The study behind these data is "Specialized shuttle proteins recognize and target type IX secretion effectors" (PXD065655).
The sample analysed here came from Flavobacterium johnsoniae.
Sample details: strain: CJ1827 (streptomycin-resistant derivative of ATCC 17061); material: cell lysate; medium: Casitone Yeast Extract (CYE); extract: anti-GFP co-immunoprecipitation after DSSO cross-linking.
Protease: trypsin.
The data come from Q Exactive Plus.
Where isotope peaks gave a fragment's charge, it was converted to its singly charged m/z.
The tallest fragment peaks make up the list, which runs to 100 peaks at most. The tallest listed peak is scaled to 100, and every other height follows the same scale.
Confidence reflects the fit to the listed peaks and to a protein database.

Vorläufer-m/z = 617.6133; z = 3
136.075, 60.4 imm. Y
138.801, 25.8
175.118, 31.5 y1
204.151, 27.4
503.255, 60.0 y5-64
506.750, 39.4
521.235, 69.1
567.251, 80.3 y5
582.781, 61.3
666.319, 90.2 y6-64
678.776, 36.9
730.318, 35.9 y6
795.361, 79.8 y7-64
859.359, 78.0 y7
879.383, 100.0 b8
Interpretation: KADM(+15.99)TSTQIEYSAM(+15.99)SR
Match confidence: 90%
Modifications: oxidation on M4 and oxidation on M14; Calculated mass: 1849.8186 Da; Mass error: -0.3 ppm; Intensity explained: 70%; Backbone bonds with an ion: 5 of 15; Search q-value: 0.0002; Protein match: Lipoprotein (SAMN05444388_101765, A0A1M5H9Y4); Position in protein: 22-37